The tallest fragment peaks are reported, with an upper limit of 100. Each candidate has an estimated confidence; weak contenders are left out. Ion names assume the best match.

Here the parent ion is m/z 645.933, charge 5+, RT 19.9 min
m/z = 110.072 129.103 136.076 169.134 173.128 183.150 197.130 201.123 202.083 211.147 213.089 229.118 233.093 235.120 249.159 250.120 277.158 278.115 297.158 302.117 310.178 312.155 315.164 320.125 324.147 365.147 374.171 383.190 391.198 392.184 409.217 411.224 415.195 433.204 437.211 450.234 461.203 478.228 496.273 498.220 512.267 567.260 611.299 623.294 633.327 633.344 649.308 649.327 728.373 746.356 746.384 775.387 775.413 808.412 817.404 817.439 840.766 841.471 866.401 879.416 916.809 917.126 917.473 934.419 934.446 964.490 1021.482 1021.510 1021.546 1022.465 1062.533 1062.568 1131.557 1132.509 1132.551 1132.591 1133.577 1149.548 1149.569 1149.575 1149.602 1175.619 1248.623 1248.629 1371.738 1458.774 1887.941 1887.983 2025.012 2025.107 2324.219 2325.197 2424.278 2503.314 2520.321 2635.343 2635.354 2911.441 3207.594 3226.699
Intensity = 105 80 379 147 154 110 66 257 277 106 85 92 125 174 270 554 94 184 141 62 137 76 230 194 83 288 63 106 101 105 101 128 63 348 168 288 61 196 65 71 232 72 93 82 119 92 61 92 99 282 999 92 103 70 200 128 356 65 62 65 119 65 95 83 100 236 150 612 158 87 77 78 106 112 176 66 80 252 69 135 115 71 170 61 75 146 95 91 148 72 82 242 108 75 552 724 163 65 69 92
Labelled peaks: 310.178 = y2 +YK | 411.224 = y3 +T | 512.267 = y4 +T | 649.327 = y5 +H | 746.384 = y6 +P | 409.217 = y7(2+) +A | 964.490 = y8 +F | 1021.510 = y9 +G | 1149.569 = y10 +Q | 1248.629 = y11 +V | 1458.774 = y13 +PI | 1887.983 = y16 +WDK | 2025.012 = y17 +H | 2324.219 = y20 +GEL | 775.387 = y20(3+) | 808.412 = y21(3+) +V | 2520.321 = y22 +P | 840.766 = y22(3+) | 2635.343 = y23 +D | 916.809 = y24(3+) +L | 2911.441 = y25 +Y | 201.123 = b2 +LS | 315.164 = b3 +N | 478.228 = b4 +Y | 129.103 = y1-H2O | 728.373 = y6-H2O | 1131.557 = y10-H2O | 1132.551 = y10-NH3 | 2503.314 = y22-NH3 | 297.158 = b3-H2O | 461.203 = b4-NH3 | 173.128 = a2 | 450.234 = a4 | 169.134 = int(PV-CO) | 197.130 = int(PV) | 202.083 = int(SN) | 213.089 = int(DP) | 229.118 = int(LD) | 235.120 = int(PH) | 250.120 = int(NY-CO) | 278.115 = int(NY) | 312.155 = int(DPV) | 324.147 = int(HW) | 365.147 = int(SNY) | 383.190 = int(PVGE) | 391.198 = int(NYL) | 392.184 = int(YLD) | 437.211 = int(GELH) | 496.273 = int(PVGEL) | 110.072 = H immonium | 136.076 = Y immonium
Peptide: LSNYLDPVGELHWDKPIVQGFAPHTTYK (confident, 99%)
Elemental formula: C151H221N37O42
Calculated mass: 3224.6295 Da
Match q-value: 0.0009

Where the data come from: The biological material was derived from Penaeus vannamei. Sample conditions: material: hemolymph. Peptides were produced with trypsin as the protease. Analysis was carried out on TripleTOF 5600.